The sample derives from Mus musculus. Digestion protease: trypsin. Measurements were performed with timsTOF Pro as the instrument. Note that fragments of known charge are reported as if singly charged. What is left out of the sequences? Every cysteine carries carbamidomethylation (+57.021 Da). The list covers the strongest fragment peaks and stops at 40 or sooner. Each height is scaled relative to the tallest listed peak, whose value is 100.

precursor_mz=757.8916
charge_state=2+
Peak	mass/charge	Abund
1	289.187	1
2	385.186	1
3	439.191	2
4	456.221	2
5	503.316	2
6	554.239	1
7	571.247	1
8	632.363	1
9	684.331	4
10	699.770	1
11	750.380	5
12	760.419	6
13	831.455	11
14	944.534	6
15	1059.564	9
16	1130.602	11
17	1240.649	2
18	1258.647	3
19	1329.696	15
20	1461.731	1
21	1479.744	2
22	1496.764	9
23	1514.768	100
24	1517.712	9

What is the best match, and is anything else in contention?
GQAQADLAQEK[hydroxyisobutyryl]AAK
Estimated probability: 90%

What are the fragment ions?
289.187 is y3 | 385.186 is b4 | 439.191 is b5-NH3 | 456.221 is b5 | 503.316 is y4 | 571.247 is b6 | 632.363 is y5 | 684.331 is b7 | 760.419 is y6 | 831.455 is y7 | 944.534 is y8 | 1059.564 is y9 | 1130.602 is y10 | 1240.649 is y11-H2O | 1258.647 is y11 | 1329.696 is y12 | 1514.768 is p

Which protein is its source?
Nuclear mitotic apparatus protein 1 (Numa1, E9Q7G0), residues 1001 to 1014.

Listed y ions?
y3, y4, y5, y6, y7, y8, y9, y10, y11 and y12.